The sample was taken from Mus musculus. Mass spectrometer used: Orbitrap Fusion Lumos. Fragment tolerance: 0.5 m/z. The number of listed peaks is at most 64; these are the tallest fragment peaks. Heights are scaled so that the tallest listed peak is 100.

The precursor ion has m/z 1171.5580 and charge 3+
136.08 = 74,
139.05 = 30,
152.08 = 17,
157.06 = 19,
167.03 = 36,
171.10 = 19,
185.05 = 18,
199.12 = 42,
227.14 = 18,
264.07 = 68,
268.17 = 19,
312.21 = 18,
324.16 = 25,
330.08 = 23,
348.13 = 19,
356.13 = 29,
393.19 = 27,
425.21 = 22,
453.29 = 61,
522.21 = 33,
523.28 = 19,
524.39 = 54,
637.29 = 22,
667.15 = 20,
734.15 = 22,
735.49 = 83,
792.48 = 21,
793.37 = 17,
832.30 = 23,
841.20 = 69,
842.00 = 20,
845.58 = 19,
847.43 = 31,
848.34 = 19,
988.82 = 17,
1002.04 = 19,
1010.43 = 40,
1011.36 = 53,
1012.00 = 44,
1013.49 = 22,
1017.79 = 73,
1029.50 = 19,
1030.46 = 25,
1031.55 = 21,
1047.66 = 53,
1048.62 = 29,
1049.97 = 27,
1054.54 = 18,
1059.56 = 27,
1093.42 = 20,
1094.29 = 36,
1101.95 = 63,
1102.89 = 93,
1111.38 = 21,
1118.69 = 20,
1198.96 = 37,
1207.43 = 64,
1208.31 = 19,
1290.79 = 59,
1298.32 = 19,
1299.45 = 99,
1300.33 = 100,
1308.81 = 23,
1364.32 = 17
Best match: TPS[+79.9663]PPEEPSPLPSPTAS[+79.9663]PNHTLAPASPAPVRPR - 0.50; or TPSPPEEPS[+79.9663]PLPSPTAS[+79.9663]PNHTLAPASPAPVRPR - 0.15; or TPS[+79.9663]PPEEPSPLPS[+79.9663]PTASPNHTLAPASPAPVRPR - 0.10; or TPS[+79.9663]PPEEPSPLPSPT[+79.9663]ASPNHTLAPASPAPVRPR - 0.05
Precursor neutral mass: 3511.652 Da
Fragment annotation, assuming the first: 792.48 y7+, 1047.66 y10+, 524.39 y10++, 1118.69 y11+, 667.15 y13++, 841.20 y16++, 1010.43 y19++, 1102.89 y21++, 1017.79 y29+++, 199.12 b2+, 157.06 y1-H2O+, 1029.50 y10-H2O+, 268.17 b3-H3PO4+, 1013.49 b19-H2O++, 1308.81 b25-H2O++, 171.10 a2+, 348.13 b3-H2O+ or y6++, 735.49 y21+++ or y14++, 1049.97 y30+++ or y20-H2O++, 1207.43 y23++ or y24-H3PO4++, 1299.45 y25++ or y26-H3PO4++, 1048.62 y10+ isotope